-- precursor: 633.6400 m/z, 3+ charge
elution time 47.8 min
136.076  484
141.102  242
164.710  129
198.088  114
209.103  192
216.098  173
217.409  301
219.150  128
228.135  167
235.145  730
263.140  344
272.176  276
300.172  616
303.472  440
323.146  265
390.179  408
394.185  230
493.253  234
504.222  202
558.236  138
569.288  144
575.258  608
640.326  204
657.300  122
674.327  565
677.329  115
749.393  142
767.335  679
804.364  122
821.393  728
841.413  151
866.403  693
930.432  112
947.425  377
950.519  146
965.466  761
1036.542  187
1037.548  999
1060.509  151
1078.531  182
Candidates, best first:
1. YVAGSAGAGSGSLFVANHAY 90%
Chemical formula: C85H123N23O27; Bonds covered: 8 of 19; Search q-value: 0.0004; Measured neutral mass: 1897.898 Da; Order not fixed by the main ion series: Y1-V2, A3-A8, G9-S10, G11-L13, H18-Y20
Peak annotations: 235.145 is a2, 821.393 is b10, 575.258 is y5, 674.327 is y6, 136.076 is imm Y, 390.179 is y3, 947.425 is b12-H2O, 263.140 is b2, 323.146 is internal ANH, 394.185 is internal ANHA, 504.222 is y4, 209.103 is internal HA, 1078.531 is b13, 216.098 is internal AGS, 228.135 is internal VAG, 1060.509 is b13-H2O, 558.236 is y5-NH3, 657.300 is y6-NH3, 804.364 is y7-NH3, 677.329 is b8, 198.088 is internal AGS-H2O

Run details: Sample origin: Drosophila melanogaster. Conditions of this sample: material: cultured cells; medium: Schneider's Drosophila medium; time: 48 h. The proteins were cleaved with trypsin. Acquisition: HCD on Q Exactive HF.